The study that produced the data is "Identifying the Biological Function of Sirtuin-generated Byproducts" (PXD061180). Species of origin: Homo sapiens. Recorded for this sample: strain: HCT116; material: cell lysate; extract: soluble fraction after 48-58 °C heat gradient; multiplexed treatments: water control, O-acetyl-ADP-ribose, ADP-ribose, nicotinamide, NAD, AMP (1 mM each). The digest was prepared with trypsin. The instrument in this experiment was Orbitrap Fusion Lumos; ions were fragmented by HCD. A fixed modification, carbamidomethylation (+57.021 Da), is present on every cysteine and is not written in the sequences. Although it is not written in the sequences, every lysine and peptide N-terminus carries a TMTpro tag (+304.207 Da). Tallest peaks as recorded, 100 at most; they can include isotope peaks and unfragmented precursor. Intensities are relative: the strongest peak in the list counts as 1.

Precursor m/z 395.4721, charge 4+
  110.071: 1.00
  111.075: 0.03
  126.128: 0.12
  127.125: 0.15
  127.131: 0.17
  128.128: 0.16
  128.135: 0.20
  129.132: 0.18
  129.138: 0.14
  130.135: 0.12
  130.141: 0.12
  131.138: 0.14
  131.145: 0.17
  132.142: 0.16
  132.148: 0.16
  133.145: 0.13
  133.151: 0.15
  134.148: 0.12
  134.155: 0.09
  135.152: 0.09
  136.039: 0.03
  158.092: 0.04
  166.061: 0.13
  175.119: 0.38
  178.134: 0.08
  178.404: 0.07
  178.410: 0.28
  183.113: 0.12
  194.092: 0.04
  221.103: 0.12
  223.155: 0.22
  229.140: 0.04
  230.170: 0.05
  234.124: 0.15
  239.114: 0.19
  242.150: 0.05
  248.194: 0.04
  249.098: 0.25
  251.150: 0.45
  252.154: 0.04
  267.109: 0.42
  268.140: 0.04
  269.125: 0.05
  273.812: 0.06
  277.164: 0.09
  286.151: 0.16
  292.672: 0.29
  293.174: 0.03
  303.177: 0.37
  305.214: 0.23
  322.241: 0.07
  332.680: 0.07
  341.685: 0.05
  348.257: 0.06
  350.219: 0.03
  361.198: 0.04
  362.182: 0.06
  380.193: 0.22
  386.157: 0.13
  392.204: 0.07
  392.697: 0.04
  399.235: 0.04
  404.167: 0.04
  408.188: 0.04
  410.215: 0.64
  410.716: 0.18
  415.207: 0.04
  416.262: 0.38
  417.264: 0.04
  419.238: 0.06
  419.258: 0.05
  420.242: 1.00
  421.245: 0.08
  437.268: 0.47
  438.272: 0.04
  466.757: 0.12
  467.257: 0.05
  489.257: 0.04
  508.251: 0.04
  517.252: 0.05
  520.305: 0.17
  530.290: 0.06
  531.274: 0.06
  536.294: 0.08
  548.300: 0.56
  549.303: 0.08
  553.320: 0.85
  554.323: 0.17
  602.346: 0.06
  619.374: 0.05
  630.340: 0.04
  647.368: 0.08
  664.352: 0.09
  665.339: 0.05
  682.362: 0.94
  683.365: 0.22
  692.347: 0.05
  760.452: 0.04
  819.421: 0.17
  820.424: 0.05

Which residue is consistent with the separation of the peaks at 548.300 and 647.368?
That is a gap of 99.068, so it matches valine (V) (residue mass 99.068).

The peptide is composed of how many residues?
10 residues long.

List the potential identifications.
1) DQVLHEHIQR (0.99)

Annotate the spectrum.
110.071 (imm. H), 111.075 (imm. H+i), 126.128 (reporter ion), 127.125 (reporter ion), 127.131 (reporter ion), 128.128 (reporter ion), 128.135 (reporter ion), 129.132 (reporter ion), 129.138 (reporter ion), 130.135 (reporter ion), 130.141 (reporter ion), 131.138 (reporter ion), 131.145 (reporter ion), 132.142 (reporter ion), 132.148 (reporter ion), 133.145 (reporter ion), 133.151 (reporter ion), 134.148 (reporter ion), 134.155 (reporter ion), 135.152 (reporter ion), 158.092 (y1-NH3), 175.119 (y1), 223.155 (internal LH-CO), 239.114 (internal HE-CO), 242.150 (internal IQ), 249.098 (internal HE-H2O), 251.150 (internal LH), 252.154 (internal LH+i), 267.109 (internal HE), 273.812 (y6³⁺), 277.164 (y4²⁺), 286.151 (y2-NH3), 303.177 (y2), 305.214 (cleaved tag), 332.680 (y5-H2O²⁺), 341.685 (y5²⁺), 350.219 (internal VLH), 362.182 (internal LHE-H2O), 380.193 (internal LHE), 386.157 (internal HEH-H2O), 399.235 (y3-NH3), 404.167 (internal HEH), 410.215 (y6²⁺), 410.716 (y6²⁺+i), 416.262 (y3), 417.264 (y3+i), 420.242 (b1), 421.245 (b1+i), 466.757 (y7²⁺), 467.257 (y7²⁺+i), 508.251 (internal EHIQ), 517.252 (internal LHEH), 520.305 (a2), 530.290 (b2-H2O), 531.274 (b2-NH3), 536.294 (y4-NH3), 548.300 (b2), 549.303 (b2+i), 553.320 (y4), 554.323 (y4+i), 619.374 (a3), 630.340 (b3-NH3), 647.368 (b3), 664.352 (y5-H2O), 665.339 (y5-NH3), 682.362 (y5), 683.365 (y5+i), 760.452 (b4), 819.421 (y6), 820.424 (y6+i)

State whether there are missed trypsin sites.
None.

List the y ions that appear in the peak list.
y1, y2, y3, y4, y5, y6 and y7.

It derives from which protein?
GTPase-activating protein and VPS9 domain-containing protein 1 (GAPVD1, Q14C86), residues 1341 to 1350.

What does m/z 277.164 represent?
m/z 277.164 represents y4²⁺, namely the last 4 residues (HIQR), charge 2+.